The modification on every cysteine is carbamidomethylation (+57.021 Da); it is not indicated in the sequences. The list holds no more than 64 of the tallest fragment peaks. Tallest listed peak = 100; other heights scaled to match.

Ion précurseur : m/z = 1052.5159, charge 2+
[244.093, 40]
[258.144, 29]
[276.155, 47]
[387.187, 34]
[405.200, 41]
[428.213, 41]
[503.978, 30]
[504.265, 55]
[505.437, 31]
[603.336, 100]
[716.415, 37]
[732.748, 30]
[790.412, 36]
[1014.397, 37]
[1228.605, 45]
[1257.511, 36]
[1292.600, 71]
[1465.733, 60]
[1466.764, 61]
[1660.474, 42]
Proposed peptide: AINEGLDVDM[Oxidation]DQAIVVEEK (highly likely)
Formula: C88H146N22O35S; Mass error: +6.2 ppm; Explained intensity: 60%; Bonds covered: 7 of 18; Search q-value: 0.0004; Source protein: short-chain-enoyl-CoA hydratase (crt, B0M9N3); Protein positions: 210-228; Species: Anaerostipes caccae; Measured neutral mass: 2103.017 Da; Order not shown by the fragments: A1-E4, G5-V8, D9-A13, E18-K19
Fragment annotation:
| m/z | ion |
|---|---|
| 244.093 | internal-NE |
| 258.144 | y(2)-H2O |
| 276.155 | y(2) |
| 387.187 | y(3)-H2O |
| 405.200 | y(3) |
| 428.213 | b(4) |
| 504.265 | y(4) |
| 603.336 | y(5) |
| 716.415 | y(6) |
| 1228.605 | y(11)-CH4SO |
| 1292.600 | y(11) |

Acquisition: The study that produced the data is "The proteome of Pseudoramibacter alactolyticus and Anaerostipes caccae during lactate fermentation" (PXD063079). Species in the dataset: Anaerostipes caccae and Pseudoramibacter alactolyticus. Recorded for this sample: material: cells; time: mid-exponential phase. Proteolysis was carried out with trypsin. For these measurements the instrument was Q Exactive and fragmentation was done by HCD.